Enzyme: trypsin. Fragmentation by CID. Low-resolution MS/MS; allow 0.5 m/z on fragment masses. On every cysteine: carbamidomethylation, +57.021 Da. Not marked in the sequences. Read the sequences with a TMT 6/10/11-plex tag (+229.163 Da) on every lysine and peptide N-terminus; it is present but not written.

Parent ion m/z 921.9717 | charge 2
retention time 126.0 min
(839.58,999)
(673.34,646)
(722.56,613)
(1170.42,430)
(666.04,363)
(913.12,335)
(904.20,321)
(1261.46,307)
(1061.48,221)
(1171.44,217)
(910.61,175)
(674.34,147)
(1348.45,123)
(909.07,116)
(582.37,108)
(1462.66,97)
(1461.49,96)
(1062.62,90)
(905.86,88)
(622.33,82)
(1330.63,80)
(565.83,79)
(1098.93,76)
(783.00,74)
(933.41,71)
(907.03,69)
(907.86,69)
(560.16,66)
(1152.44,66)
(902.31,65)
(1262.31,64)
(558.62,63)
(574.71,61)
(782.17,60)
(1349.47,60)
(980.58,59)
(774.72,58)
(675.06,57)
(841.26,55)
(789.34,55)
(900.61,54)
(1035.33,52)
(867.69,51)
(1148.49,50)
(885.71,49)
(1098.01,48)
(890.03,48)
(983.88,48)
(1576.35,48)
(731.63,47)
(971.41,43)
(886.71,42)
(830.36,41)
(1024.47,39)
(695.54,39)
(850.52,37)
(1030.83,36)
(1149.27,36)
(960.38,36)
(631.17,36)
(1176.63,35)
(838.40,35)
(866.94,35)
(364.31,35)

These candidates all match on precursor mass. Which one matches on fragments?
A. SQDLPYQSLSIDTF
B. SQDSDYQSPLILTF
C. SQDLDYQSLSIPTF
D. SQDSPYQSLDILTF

A, sequence SQDLPYQSLSIDTF. Count the b and y ions that match: 14 for A, 2 for B, 5 for C and 4 for D.

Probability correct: 99%
Annotated peaks: b3 at 560.16, y5 at 582.37, b4 at 673.34, b4 isotope at 674.34, y8 at 910.61, p-H2O++ at 913.12, b6 at 933.41, b7 at 1061.48, b7 isotope at 1062.62, b8 at 1148.49, y10-H2O at 1152.44, y10 at 1170.42, y10 isotope at 1171.44, b9 at 1261.46, b9 isotope at 1262.31, b10-H2O at 1330.63, b10 at 1348.45, b10 isotope at 1349.47, b11 at 1461.49, b11 isotope at 1462.66